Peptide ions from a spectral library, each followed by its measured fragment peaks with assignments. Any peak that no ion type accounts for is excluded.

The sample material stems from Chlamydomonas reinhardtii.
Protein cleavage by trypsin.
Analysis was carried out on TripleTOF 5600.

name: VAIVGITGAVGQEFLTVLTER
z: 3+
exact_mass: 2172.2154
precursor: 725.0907
mz_values: [120.082, 270.184, 284.196, 304.164, 341.219, 383.268, 405.211, 414.202, 440.289, 518.292, 553.378, 617.365, 718.407, 782.489, 831.489, 978.566, 1107.622, 1292.687]
intensity_values: [0.250, 0.125, 0.500, 0.125, 0.125, 0.250, 0.625, 0.125, 0.375, 1.000, 0.250, 0.875, 0.875, 0.250, 0.375, 0.500, 0.375, 0.250]
ann: ["immonium F", "int IVG", "b3+", "y2+", "int AIVG", "b4+", "y3+", "int VGQE", "b5+", "y4+", "b6+", "y5+", "y6+", "b9+", "y7+", "y8+", "y9+", "y11+"]
How sure: 99%

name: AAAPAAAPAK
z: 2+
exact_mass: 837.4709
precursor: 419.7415
mz_values: [115.089, 143.080, 147.111, 214.122, 240.132, 311.174, 313.185, 315.201, 348.705, 354.214, 382.211, 386.245, 457.277, 479.262, 528.316, 625.362, 696.401]
intensity_values: [0.060, 0.427, 0.030, 0.090, 0.151, 0.181, 1.000, 0.457, 0.397, 0.030, 0.030, 0.151, 0.211, 0.030, 0.427, 0.980, 0.211]
ann: ["a2+", "b2+", "y1+", "b3+", "int AAP", "b4+", "y7++", "y3+", "y8++", "a5+", "b5+", "y4+", "y5+", "int PAAAPA", "y6+", "y7+", "y8+"]
How sure: 99%